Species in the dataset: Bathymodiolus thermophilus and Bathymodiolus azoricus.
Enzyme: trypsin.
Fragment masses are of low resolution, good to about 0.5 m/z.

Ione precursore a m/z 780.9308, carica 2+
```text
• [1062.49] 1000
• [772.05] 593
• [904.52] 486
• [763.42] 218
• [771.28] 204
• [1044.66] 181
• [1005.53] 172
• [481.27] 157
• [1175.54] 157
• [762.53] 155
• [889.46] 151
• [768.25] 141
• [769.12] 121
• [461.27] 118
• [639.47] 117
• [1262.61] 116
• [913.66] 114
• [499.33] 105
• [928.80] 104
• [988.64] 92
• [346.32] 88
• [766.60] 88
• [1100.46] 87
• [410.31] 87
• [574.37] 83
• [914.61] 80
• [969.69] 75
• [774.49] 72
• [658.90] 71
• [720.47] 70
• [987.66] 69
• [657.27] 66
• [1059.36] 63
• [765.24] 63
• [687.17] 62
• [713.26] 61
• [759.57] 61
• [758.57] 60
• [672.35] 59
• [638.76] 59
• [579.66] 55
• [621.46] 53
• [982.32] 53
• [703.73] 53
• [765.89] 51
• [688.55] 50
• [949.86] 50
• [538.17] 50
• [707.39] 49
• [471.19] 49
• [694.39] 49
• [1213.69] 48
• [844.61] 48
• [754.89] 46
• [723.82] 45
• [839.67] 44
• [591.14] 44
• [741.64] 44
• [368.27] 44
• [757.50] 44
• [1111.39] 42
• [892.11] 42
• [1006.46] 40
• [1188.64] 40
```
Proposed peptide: LGGASIGTPIDFTAIK
Match probability: 90%
PTMs: none
Calculated monoisotopic mass: 1559.8559 Da
Precursor error: -5.7 ppm
Cleavages seen: 6 of 15
Interpreted peaks:
```text
• [1062.49] 1000 (y(10))
• [772.05] 593 (parent-18^2)
• [904.52] 486 (y(8))
• [763.42] 218 (none)
• [771.28] 204 (none)
• [1044.66] 181 (none)
• [1005.53] 172 (y(9))
• [481.27] 157 (b(6)-18)
• [1175.54] 157 (y(11))
• [762.53] 155 (none)
• [889.46] 151 (none)
• [768.25] 141 (none)
• [769.12] 121 (none)
• [461.27] 118 (none)
• [639.47] 117 (none)
• [1262.61] 116 (y(12))
• [913.66] 114 (none)
• [499.33] 105 (b(6))
• [928.80] 104 (none)
• [988.64] 92 (none)
• [346.32] 88 (none)
• [766.60] 88 (none)
• [1100.46] 87 (none)
• [410.31] 87 (none)
• [574.37] 83 (none)
• [914.61] 80 (none)
• [969.69] 75 (none)
• [774.49] 72 (none)
• [658.90] 71 (none)
• [720.47] 70 (none)
• [987.66] 69 (none)
• [657.27] 66 (b(8))
• [1059.36] 63 (none)
• [765.24] 63 (none)
• [687.17] 62 (none)
• [713.26] 61 (none)
• [759.57] 61 (none)
• [758.57] 60 (none)
• [672.35] 59 (none)
• [638.76] 59 (none)
• [579.66] 55 (none)
• [621.46] 53 (none)
• [982.32] 53 (none)
• [703.73] 53 (none)
• [765.89] 51 (none)
• [688.55] 50 (none)
• [949.86] 50 (none)
• [538.17] 50 (b(7)-18)
• [707.39] 49 (none)
• [471.19] 49 (a(6))
• [694.39] 49 (y(6))
• [1213.69] 48 (none)
• [844.61] 48 (none)
• [754.89] 46 (none)
• [723.82] 45 (none)
• [839.67] 44 (none)
• [591.14] 44 (none)
• [741.64] 44 (none)
• [368.27] 44 (b(5)-18)
• [757.50] 44 (none)
• [1111.39] 42 (none)
• [892.11] 42 (none)
• [1006.46] 40 (y(9) isotope)
• [1188.64] 40 (none)
```